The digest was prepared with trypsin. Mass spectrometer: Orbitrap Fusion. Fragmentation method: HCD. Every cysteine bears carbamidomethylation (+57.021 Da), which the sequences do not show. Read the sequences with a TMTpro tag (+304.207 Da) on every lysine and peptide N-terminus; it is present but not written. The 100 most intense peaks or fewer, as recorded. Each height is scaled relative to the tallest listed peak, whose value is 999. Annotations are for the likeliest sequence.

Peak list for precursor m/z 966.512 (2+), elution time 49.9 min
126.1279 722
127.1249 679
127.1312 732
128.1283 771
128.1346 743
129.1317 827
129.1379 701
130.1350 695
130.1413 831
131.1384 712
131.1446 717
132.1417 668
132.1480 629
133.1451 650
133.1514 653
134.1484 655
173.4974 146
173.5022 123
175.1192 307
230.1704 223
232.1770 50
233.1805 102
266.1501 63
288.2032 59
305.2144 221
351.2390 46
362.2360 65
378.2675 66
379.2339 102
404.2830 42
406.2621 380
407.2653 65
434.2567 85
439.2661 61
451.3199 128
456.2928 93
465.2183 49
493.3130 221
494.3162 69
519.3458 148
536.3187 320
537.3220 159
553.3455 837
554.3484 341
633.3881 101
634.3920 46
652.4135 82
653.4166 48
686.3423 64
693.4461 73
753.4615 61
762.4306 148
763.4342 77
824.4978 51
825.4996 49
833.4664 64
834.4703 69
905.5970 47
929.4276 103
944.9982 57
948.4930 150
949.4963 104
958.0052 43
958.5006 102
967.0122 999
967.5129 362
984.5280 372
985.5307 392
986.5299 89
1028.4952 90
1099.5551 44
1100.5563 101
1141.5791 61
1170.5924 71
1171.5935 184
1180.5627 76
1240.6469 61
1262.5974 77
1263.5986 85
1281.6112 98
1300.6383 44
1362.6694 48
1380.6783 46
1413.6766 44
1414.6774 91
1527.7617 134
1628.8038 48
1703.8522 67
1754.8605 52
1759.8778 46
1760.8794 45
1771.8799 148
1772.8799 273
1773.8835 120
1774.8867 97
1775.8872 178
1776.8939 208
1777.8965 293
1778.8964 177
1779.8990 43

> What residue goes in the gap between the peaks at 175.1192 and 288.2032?
Between the peaks lies a gap of 113.0840, matching leucine or isoleucine (L/I), for which the residue mass is 113.0841.

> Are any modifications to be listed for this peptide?
No, none.

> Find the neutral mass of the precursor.
That works out to 1931.009 Da: (m/z − 1.00728) × 2.

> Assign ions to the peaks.
126.1279 -> reporter; 127.1249 -> reporter; 127.1312 -> reporter; 128.1283 -> reporter; 128.1346 -> reporter; 129.1317 -> reporter; 129.1379 -> reporter; 130.1350 -> reporter; 130.1413 -> reporter; 131.1384 -> reporter; 131.1446 -> reporter; 132.1417 -> reporter; 132.1480 -> reporter; 133.1451 -> reporter; 133.1514 -> reporter; 134.1484 -> reporter; 175.1192 -> y1; 266.1501 -> int PPA; 288.2032 -> y2; 305.2144 -> whole tag; 378.2675 -> a1; 379.2339 -> int PPAI; 406.2621 -> b1; 407.2653 -> b1 isotope; 439.2661 -> y4-NH3; 456.2928 -> y4; 519.3458 -> b2; 536.3187 -> y5-NH3; 537.3220 -> y5-NH3 isotope; 553.3455 -> y5; 554.3484 -> y5 isotope; 633.3881 -> b3; 634.3920 -> b3 isotope; 652.4135 -> y6; 653.4166 -> y6 isotope; 753.4615 -> y7; 762.4306 -> b4; 763.4342 -> b4 isotope; 824.4978 -> y8; 825.4996 -> y8 isotope; 833.4664 -> b5; 834.4703 -> b5 isotope; 948.4930 -> b6; 949.4963 -> b6 isotope; 958.0052 -> precursor-NH3 2+; 984.5280 -> y9; 985.5307 -> y9 isotope; 986.5299 -> y9 2nd isotope; 1099.5551 -> y10; 1170.5924 -> y11; 1262.5974 -> b9-H2O; 1263.5986 -> b9-H2O isotope; 1413.6766 -> y13

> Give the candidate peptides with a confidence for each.
TLNEADCATVPPAIR
ID confidence: firm, 99%

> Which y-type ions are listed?
y1, y2, y4, y5, y6, y7, y8, y9, y10, y11 and y13.

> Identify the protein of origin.
Succinate dehydrogenase [ubiquinone] flavoprotein subunit, mitochondrial (Sdha, Q920L2), residues 640 to 654.

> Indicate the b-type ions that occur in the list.
b1, b2, b3, b4, b5 and b6.

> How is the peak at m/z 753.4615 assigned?
The signal at m/z 753.4615 corresponds to y7, namely the last 7 residues (TVPPAIR), charge 1+.